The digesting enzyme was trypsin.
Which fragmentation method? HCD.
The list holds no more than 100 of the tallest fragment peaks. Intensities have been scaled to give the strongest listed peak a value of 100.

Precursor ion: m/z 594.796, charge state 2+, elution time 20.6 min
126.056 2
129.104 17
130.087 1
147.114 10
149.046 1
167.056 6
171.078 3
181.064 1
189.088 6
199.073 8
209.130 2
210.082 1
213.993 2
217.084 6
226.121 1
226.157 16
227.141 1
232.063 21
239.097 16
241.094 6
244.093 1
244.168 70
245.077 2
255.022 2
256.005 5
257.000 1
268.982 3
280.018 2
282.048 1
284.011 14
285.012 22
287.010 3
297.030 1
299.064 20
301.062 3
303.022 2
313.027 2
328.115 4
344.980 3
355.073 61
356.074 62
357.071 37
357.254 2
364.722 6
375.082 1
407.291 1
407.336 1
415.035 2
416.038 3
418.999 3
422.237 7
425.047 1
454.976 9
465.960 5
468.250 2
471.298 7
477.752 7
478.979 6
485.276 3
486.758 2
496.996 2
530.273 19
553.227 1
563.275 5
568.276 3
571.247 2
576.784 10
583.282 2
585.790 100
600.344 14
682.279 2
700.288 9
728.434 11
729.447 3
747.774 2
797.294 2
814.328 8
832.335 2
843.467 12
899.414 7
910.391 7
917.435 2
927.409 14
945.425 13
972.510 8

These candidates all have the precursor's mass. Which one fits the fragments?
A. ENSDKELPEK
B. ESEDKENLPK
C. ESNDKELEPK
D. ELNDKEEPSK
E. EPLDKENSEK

Option B, ESEDKENLPK. Ion matches (b and y): 3 for A, 15 for B, 7 for C, 2 for D and 2 for E.

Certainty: 99%
Interpreted peaks: 129.104 [y1-H2O], 130.087 [y1-NH3], 147.114 [y1], 189.088 [a2], 199.073 [b2-H2O], 217.084 [b2], 226.157 [y2-H2O], 227.141 [y2-NH3], 244.093 [internal EN], 244.168 [y2], 245.077 [internal ED], 328.115 [b3-H2O], 357.254 [y3], 364.722 [y6(2+)], 422.237 [y7(2+)], 471.298 [y4], 477.752 [y8-H2O(2+)], 485.276 [internal KENL], 486.758 [y8(2+)], 530.273 [y9(2+)], 571.247 [b5-H2O], 585.790 [precursor-H2O(2+)], 600.344 [y5], 700.288 [b6-H2O], 728.434 [y6], 814.328 [b7-H2O], 832.335 [b7], 843.467 [y7], 917.435 [a8], 927.409 [b8-H2O], 945.425 [b8], 972.510 [y8]